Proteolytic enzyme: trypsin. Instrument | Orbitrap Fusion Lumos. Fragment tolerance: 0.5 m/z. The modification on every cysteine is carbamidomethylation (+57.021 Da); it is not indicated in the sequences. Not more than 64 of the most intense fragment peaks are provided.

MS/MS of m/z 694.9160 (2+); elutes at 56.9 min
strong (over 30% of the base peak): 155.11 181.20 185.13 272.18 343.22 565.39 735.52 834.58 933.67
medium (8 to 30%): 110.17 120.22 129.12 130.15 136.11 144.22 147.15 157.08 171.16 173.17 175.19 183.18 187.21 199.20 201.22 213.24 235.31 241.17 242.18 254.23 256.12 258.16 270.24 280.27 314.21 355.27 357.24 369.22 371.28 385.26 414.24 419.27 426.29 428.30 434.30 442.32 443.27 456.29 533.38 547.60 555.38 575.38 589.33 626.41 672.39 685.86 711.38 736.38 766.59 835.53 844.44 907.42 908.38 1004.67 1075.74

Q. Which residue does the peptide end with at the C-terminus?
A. Lysine [K].

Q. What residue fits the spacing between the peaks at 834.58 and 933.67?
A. The match is valine (V): gap 99.09, residue mass 99.07.

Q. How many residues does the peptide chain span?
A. 14 residues.

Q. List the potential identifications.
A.
  IAEAAVVGIPHAIK, probability 99%

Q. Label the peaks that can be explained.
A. {"110.17": "immonium H", "129.12": "y1-H2O", "147.15": "y1", "157.08": "a2", "185.13": "b2", "242.18": "y2-H2O", "314.21": "b3", "357.24": "a4", "385.26": "b4", "428.30": "a5", "456.29": "b5", "555.38": "b6", "565.39": "y5", "626.41": "a7", "685.86": "precursor-H2O²⁺", "711.38": "b8", "735.52": "y7", "736.38": "y7 iso1", "834.58": "y8", "835.53": "y8 iso1", "933.67": "y9", "1004.67": "y10", "1075.74": "y11"}

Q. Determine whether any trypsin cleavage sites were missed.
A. No site was missed.

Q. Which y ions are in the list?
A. y1, y5, y7, y8, y9, y10 and y11.

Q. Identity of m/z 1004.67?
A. mz=1004.67; ion=y10; description=the last 10 residues (AVVGIPHAIK), charge 1+